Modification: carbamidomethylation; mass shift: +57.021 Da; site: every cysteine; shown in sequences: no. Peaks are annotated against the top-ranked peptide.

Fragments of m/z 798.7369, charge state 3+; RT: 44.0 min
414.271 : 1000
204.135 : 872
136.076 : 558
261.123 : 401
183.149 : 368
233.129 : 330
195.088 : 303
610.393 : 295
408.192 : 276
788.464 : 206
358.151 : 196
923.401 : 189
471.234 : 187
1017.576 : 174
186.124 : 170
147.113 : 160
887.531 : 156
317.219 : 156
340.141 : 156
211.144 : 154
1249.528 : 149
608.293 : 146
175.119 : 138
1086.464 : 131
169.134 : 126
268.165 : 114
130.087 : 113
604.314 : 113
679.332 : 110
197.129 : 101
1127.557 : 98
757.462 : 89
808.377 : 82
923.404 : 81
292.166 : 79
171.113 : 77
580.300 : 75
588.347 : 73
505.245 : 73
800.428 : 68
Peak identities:
y1 +K: 147.113
y2 +G: 204.135
y3 +I: 317.219
y4 +P: 414.271
y6 +PV: 610.393
y7 +F: 757.462
y9 +PY: 1017.576
b2 +HG: 195.088
b3 +Y: 358.151
b4 +L: 471.234
b5 +H: 608.293
b6 +A: 679.332
b7 +E: 808.377
b8 +D: 923.401
b9 +Y: 1086.464
b10 +Y: 1249.528
y1-NH3: 130.087
y2-H2O: 186.124
b3-H2O: 340.141
a5: 580.300
internal PV-CO: 169.134
internal IG: 171.113
internal PI-CO: 183.149
internal PV: 197.129
internal PI: 211.144
internal PY-CO: 233.129
internal PY: 261.123
internal PIG: 268.165
internal YK: 292.166
internal PYF: 408.192
internal PYFP: 505.245
internal PYFPV: 604.314
Y immonium: 136.076
First choice: HGYLHAEDYYKPYFPVPIGK 99%
PTMs: none
Formula: C117H160N26O29
Mass error: +1.8 ppm
Intensity explained: 90%
Bonds covered: 16 of 19
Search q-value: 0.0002
From protein: Complement factor H (CFH, F7E3H8)
Protein's organism: Equus caballus
Observed mass: 2393.189 Da

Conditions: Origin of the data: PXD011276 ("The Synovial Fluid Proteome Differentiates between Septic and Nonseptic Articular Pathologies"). The specimen is from Equus caballus. Conditions of this sample: material: synovial fluid; health: healthy; collection: post mortem, abattoir; extract: ProteoMiner low-abundance protein enrichment, on-bead tryptic digest. Protease used: trypsin. Run on Q Exactive.